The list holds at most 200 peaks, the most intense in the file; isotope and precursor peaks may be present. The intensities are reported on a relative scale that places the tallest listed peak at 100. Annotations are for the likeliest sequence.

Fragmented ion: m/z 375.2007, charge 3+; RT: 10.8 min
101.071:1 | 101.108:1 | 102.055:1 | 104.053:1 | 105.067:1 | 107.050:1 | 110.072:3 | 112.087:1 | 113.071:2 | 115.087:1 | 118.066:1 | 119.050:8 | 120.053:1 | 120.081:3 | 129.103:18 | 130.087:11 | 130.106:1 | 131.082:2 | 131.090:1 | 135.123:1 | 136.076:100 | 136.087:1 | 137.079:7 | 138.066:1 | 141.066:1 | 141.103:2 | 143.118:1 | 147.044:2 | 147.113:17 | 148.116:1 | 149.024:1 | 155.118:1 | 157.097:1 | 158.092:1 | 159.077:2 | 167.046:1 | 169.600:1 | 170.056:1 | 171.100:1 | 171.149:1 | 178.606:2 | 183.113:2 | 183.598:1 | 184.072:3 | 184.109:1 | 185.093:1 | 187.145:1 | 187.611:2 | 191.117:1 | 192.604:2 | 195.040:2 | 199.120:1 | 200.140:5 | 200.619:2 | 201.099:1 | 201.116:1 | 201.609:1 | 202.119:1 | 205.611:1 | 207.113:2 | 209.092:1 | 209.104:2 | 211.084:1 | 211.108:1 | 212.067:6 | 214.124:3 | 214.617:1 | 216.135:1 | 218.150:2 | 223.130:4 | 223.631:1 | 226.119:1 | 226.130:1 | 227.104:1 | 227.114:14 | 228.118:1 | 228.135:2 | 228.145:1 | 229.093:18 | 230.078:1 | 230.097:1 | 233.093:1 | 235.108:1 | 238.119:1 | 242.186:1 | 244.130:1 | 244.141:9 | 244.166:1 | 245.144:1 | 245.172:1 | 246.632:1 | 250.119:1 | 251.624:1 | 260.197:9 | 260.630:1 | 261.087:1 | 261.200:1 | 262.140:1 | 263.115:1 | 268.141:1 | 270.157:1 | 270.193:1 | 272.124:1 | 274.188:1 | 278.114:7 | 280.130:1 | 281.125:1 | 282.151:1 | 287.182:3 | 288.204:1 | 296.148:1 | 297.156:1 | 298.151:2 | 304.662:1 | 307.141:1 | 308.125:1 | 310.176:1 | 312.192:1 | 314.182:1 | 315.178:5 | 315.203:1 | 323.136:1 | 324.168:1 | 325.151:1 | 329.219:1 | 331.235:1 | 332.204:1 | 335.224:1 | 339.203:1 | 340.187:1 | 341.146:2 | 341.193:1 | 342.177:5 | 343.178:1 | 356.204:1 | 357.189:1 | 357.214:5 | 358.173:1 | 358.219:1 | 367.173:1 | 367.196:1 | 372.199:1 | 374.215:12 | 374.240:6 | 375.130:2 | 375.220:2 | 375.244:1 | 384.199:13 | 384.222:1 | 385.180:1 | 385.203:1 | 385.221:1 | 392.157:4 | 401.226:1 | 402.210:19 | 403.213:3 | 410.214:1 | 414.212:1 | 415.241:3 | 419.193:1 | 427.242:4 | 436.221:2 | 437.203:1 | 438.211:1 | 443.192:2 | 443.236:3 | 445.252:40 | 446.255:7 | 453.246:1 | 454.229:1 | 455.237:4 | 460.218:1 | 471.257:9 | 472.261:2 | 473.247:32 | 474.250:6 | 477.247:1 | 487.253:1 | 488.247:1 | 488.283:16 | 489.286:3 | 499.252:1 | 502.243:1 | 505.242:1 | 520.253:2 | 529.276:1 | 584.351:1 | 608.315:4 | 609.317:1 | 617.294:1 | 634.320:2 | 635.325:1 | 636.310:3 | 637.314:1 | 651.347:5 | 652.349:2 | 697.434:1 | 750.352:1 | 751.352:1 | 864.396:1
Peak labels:
* 136.076 = immonium Y
* 445.252 = a5
* 473.247 = b5
* 402.210 = b4
* 229.093 = int NN
* 129.103 = y1-H2O
* 147.113 = y1
* 488.283 = y4
* 227.114 = b2-NH3
* 384.199 = b4-H2O
* 374.215 = a4
* 130.087 = y1-NH3
* 244.141 = b2
* 260.197 = y2
* 471.257 = y4-NH3
* 137.079 = immonium Y iso1
* 278.114 = int YN
* 446.255 = a5 iso1
* 474.250 = b5 iso1
* 651.347 = y5
* 342.177 = int NNL
* 315.178 = b3
* 357.214 = y3-NH3
* 200.140 = int NL-CO
* 608.315 = a6
* 392.157 = int YNN
* 455.237 = b5-H2O
* 287.182 = a3
* 403.213 = b4 iso1
* 489.286 = y4 iso1
* 636.310 = b6
* 207.113 = int AY-CO
* 634.320 = y5-NH3
* 131.082 = int AS-CO
* 472.261 = y4-NH3 iso1
* 192.604 = b4-H2O^2
* 375.220 = a4 iso1
* 652.349 = y5 iso1
* 298.151 = b3-NH3
* 228.135 = int NL
* 159.077 = int AS
* 242.186 = y2-H2O
* 358.219 = y3-NH3 iso1
* 385.180 = b4-NH3
* 228.118 = b2-NH3 iso1
* 201.099 = int NN-CO
* 385.203 = b4-H2O iso1
* 101.108 = immonium K
* 112.087 = immonium R-NH3
* 343.178 = int NNL iso1
* 201.609 = b4^2
* 148.116 = y1 iso1
* 230.097 = int NN iso1
* 141.066 = int AS-H2O
* 609.317 = a6 iso1
* 261.200 = y2 iso1
* 635.325 = y5-NH3 iso1
* 130.106 = y1-H2O iso1
* 250.119 = int YN-CO
* 505.242 = int YNNL
* 864.396 = b8
* 750.352 = b7
* 751.352 = b7 iso1
* 235.108 = int AY
* 158.092 = b3^2
* 226.130 = b2-H2O
* 228.145 = int RA
* 131.090 = y1-NH3 iso1
* 245.144 = b2 iso1
* 637.314 = b6 iso1
Interpretation: SRASAYNNLK (prob. 0.99)
Formula: C47H78N16O16
Calculated mass: 1122.5782 Da
Precursor mass error: +1.9 ppm
Bond coverage: 8 of 9
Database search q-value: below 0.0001
Observed mass: 1122.580 Da
Order not shown by the fragments: S1-R2

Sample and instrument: The sample originates from Mus musculus. The sample: fraction: SAX fraction pH 11. Cleaved with trypsin. The technique used to fragment the peptides was HCD.